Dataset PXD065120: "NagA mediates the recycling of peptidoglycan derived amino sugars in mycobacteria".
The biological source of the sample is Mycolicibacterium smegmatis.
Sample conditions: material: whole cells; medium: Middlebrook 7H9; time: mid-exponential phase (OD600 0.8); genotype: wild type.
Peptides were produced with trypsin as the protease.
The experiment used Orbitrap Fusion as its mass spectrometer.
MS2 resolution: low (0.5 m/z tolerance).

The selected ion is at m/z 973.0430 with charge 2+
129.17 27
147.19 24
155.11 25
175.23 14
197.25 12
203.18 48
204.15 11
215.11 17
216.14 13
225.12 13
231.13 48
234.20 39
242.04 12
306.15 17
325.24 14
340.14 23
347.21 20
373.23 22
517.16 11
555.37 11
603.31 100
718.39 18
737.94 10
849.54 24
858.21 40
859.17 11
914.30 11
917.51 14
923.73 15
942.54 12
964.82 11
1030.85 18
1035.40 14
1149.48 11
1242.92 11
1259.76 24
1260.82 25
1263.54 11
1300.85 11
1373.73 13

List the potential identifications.
VMLGATITQLRDEGLLSK
How sure: confident

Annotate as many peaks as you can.
129.17 y1-H2O | 147.19 y1 | 203.18 a2 | 231.13 b2 | 234.20 y2 | 347.21 y3 | 373.23 a4 | 555.37 b6-H2O | 858.21 y16++ | 917.51 y8 | 923.73 y17++ | 1259.76 y11

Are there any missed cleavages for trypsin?
No cut occurred after R11, so the count is 1.